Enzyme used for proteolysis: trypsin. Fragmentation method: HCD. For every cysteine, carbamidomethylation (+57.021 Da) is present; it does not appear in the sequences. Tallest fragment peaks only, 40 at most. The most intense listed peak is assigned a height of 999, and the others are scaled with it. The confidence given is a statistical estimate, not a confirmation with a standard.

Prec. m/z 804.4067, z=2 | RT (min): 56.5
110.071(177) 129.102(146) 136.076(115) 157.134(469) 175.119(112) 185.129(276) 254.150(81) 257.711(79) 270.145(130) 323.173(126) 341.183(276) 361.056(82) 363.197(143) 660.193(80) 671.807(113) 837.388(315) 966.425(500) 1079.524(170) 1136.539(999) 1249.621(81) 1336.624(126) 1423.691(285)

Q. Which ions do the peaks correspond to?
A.
ion	m/z
y10	1136.539
y8	966.425
a2	157.134
y7	837.388
y13	1423.691
b2	185.129
b4-H2O	341.183
y9	1079.524
y3	363.197
y1	175.119
y11	1249.621
b3-H2O	254.150

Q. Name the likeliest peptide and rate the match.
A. AISSIGLECQSVTSR [99%]

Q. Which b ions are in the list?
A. b2.

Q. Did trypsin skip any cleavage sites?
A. No missed sites.

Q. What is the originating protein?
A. Resistin (RETN, Q9HD89), residues 43 to 57.

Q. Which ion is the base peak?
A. At m/z 1136.539 the ion is y10, which denotes the last 10 residues (GLECQSVTSR), charge 1+.